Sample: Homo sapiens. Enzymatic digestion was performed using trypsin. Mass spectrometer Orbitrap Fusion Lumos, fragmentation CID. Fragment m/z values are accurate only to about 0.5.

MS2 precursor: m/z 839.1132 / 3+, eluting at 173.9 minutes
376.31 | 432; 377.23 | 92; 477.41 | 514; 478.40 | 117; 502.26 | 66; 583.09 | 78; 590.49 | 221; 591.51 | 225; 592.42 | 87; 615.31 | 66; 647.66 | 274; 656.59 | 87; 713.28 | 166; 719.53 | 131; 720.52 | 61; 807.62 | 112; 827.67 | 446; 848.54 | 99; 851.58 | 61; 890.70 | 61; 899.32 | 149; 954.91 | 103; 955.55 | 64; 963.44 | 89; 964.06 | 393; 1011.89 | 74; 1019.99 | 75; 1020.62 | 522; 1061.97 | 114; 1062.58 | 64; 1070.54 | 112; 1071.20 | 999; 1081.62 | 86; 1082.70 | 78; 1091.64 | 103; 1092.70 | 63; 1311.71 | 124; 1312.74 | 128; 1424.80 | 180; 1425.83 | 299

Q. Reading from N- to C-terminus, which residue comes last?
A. Lysine [K].

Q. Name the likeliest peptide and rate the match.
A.
- [TMT6plex]-LFTPYTETEINEEELTK[TMT6plex], probability 99%

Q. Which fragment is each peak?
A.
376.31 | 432 [y1]; 377.23 | 92 [y1 isotope]; 477.41 | 514 [y2]; 478.40 | 117 [y2 isotope]; 502.26 | 66 [?]; 583.09 | 78 [b8-H2O++]; 590.49 | 221 [y3]; 591.51 | 225 [b3]; 592.42 | 87 [b3 isotope]; 615.31 | 66 [?]; 647.66 | 274 [b9-H2O++]; 656.59 | 87 [b9++]; 713.28 | 166 [b10++]; 719.53 | 131 [y4]; 720.52 | 61 [y4 isotope]; 807.62 | 112 [?]; 827.67 | 446 [?]; 848.54 | 99 [y5]; 851.58 | 61 [b5]; 890.70 | 61 [?]; 899.32 | 149 [b13++]; 954.91 | 103 [?]; 955.55 | 64 [?]; 963.44 | 89 [b14++ or y14++]; 964.06 | 393 [?]; 1011.89 | 74 [?]; 1019.99 | 75 [b15++]; 1020.62 | 522 [?]; 1061.97 | 114 [?]; 1062.58 | 64 [?]; 1070.54 | 112 [b16++]; 1071.20 | 999 [?]; 1081.62 | 86 [b7]; 1082.70 | 78 [?]; 1091.64 | 103 [y7]; 1092.70 | 63 [y7 isotope]; 1311.71 | 124 [b9]; 1312.74 | 128 [b9 isotope]; 1424.80 | 180 [b10]; 1425.83 | 299 [?]